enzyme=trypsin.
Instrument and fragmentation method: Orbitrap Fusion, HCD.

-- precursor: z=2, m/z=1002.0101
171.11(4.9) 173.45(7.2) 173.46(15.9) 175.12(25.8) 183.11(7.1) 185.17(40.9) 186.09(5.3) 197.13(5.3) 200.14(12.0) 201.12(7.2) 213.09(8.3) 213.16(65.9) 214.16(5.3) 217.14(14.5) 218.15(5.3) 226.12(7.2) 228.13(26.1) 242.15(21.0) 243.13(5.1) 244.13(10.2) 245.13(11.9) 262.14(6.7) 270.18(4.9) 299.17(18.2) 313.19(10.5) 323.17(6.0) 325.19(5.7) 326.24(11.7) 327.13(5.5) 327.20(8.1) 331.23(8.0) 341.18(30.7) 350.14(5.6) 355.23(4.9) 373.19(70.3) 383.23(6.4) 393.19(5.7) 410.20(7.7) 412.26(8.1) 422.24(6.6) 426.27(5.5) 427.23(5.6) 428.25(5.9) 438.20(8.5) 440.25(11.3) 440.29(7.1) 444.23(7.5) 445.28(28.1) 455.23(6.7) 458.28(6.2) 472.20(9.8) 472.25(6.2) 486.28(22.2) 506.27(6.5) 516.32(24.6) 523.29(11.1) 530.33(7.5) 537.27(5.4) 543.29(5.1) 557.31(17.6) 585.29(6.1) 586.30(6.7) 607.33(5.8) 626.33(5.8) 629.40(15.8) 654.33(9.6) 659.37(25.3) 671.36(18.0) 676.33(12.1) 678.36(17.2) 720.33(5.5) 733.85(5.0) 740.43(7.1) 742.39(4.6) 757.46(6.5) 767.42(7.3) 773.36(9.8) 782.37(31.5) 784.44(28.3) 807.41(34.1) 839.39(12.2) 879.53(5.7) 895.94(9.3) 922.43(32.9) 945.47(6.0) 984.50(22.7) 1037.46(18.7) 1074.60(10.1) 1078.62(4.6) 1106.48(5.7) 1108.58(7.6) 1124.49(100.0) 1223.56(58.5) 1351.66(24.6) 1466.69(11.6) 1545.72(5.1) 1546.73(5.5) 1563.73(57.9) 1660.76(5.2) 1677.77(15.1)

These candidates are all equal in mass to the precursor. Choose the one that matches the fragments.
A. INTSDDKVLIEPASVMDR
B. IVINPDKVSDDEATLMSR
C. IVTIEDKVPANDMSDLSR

B.

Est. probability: 99%
Peak labels:
* 175.12 = y1
* 393.19 = y3
* 506.27 = y4
* 607.33 = y5
* 678.36 = y6
* 807.41 = y7
* 922.43 = y8
* 1037.46 = y9
* 1124.49 = y10
* 1223.56 = y11
* 1351.66 = y12
* 676.33 = y12²⁺
* 1466.69 = y13
* 733.85 = y13²⁺
* 1563.73 = y14
* 782.37 = y14²⁺
* 1677.77 = y15
* 839.39 = y15²⁺
* 895.94 = y16²⁺
* 945.47 = y17²⁺
* 213.16 = b2
* 326.24 = b3
* 440.29 = b4
* 879.53 = b8
* 1106.48 = y10-H2O
* 1545.72 = y14-H2O
* 773.36 = y14-H2O²⁺
* 1660.76 = y15-NH3
* 654.33 = b12-H2O²⁺
* 185.17 = a2
* 200.14 = IN-CO internal
* 213.09 = PD internal
* 217.14 = LM-CO internal
* 228.13 = IN internal
* 244.13 = DK internal
* 245.13 = LM internal
* 325.19 = INP internal
* 327.13 = NPD internal
* 327.20 = VIN internal
* 341.18 = PDK internal
* 440.25 = PDKV internal
* 455.23 = NPDK internal
* 1546.73 = y14-H2O isotope